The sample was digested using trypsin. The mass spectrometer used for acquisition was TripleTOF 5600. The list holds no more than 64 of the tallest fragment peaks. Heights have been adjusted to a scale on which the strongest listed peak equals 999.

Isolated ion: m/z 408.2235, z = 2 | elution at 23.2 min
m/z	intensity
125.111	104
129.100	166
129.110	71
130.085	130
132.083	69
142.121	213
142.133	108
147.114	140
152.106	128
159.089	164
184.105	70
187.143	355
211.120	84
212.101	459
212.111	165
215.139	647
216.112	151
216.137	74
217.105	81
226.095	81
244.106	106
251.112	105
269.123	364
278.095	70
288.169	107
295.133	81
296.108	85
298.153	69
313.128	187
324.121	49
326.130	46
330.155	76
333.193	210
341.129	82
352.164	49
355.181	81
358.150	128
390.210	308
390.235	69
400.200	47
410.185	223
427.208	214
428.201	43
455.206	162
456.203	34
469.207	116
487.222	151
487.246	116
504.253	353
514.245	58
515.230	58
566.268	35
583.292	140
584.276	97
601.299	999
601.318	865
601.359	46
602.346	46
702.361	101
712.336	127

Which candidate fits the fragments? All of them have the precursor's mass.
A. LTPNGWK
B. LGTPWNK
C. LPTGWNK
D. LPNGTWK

A, LTPNGWK.

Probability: 99%
Assignments:
130.085,y1-NH3+
147.114,y1+
159.089,immonium W
187.143,a2+
215.139,b2+
269.123,internal-PNG
333.193,y2+
358.150,internal-NGW
390.210,y3+
455.206,internal-PNGW
487.222,y4-NH3+
504.253,y4+
584.276,y5-NH3+
601.318,y5+
702.361,y6+